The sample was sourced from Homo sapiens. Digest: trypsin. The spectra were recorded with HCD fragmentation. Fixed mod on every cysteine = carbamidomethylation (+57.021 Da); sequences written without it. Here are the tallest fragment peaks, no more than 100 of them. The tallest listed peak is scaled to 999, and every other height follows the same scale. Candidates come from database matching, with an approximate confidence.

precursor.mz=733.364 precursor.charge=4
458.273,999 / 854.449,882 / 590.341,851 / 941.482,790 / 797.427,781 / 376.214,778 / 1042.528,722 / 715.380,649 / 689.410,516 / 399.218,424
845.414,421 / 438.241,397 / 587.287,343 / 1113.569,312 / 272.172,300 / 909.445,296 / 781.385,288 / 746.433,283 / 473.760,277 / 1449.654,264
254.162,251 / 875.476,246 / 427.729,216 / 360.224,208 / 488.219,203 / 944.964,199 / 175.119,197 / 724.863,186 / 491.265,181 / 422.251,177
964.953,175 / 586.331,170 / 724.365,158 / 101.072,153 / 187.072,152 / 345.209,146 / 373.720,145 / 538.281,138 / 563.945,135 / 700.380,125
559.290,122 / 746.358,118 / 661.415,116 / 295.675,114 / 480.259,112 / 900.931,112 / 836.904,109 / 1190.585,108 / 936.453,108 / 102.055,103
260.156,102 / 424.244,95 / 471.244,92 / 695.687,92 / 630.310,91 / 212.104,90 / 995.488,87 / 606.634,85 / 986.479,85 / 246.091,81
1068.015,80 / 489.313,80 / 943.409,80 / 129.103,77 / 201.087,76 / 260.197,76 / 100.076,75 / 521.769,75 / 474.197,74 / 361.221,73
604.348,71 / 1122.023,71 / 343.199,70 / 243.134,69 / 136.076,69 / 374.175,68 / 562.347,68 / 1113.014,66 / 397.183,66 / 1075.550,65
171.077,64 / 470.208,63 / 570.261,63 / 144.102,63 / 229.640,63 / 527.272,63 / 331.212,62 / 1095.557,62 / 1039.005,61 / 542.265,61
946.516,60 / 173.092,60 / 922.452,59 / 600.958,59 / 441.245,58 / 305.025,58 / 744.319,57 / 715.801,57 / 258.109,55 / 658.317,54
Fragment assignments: 101.07 = Q immonium, 102.06 = E immonium, 173.09 = int(AT), 175.12 = y1, 187.07 = int(GE), 201.09 = int(EA), 212.10 = int(PN), 229.64 = y4^2, 254.16 = b2, 258.11 = int(GEA), 260.16 = b5^2, 295.68 = b6^2, 345.21 = b7^2, 361.22 = y3, 373.72 = b8^2, 397.18 = int(GPNQ), 399.22 = y7^2, 422.25 = b4, 427.73 = y8^2, 438.24 = b9^2, 441.25 = y4-NH3, 458.27 = y4, 471.24 = y9^2, 473.76 = b10^2, 521.77 = y10^2, 538.28 = b11^2, 562.35 = a6, 563.95 = b16^3, 586.33 = y5, 587.29 = b12-NH3^2, 590.34 = b6, 606.63 = b17^3, 630.31 = b18^3, 661.42 = a7, 689.41 = b7, 700.38 = y6, 724.37 = b14^2, 724.86 = b14^2 13C, 746.43 = b8, 781.39 = b15^2, 797.43 = y7, 836.90 = b16-NH3^2, 845.41 = b16^2, 854.45 = y8, 875.48 = b9, 900.93 = b17-NH3^2, 909.45 = b17^2, 936.45 = b18-NH3^2, 941.48 = y9, 944.96 = b18^2, 946.52 = b10, 986.48 = b19-H2O^2, 995.49 = b19^2, 1039.01 = b20^2, 1042.53 = y10, 1075.55 = b11, 1095.56 = y11-H2O, 1113.01 = y21-NH3^2, 1113.57 = y11, 1190.59 = b12
Possible identities:
1. PRPAPAVGEAEDKENQQATSGPNQPSVR - 0.99
Chemical formula: C121H196N40O45
Explained intensity: 73%
Organism: Homo sapiens
Order not shown by the fragments: P1-R2, P3-A4, K13-E14, S26-V27